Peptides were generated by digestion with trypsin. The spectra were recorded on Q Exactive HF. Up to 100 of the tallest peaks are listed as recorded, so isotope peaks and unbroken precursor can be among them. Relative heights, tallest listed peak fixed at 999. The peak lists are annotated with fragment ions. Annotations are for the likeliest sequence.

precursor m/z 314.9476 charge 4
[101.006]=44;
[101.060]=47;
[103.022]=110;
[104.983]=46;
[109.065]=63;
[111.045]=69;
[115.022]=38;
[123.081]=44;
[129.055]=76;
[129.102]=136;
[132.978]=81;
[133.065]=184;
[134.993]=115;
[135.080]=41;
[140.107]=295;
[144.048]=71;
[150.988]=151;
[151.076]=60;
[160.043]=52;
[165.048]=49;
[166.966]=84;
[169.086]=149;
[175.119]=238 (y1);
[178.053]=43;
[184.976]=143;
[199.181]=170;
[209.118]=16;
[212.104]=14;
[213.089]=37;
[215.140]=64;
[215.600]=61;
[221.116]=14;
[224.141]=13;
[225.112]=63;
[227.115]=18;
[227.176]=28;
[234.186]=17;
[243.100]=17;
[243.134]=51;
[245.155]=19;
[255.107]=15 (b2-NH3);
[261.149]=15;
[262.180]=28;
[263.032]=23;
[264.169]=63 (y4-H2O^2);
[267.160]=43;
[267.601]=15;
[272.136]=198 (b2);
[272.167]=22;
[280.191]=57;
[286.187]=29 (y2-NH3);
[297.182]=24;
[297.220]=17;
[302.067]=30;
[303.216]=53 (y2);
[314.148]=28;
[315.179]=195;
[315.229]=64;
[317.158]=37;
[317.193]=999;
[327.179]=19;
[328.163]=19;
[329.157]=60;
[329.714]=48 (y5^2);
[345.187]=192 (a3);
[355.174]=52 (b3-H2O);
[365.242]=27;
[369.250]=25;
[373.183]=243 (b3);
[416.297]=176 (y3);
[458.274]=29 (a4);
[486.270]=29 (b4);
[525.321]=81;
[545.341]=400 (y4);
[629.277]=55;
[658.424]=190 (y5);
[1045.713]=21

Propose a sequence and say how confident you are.
RDTLLLELKR - 0.99

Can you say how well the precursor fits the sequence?
Calculated m/z 314.9476 implies an error of +0.1 ppm.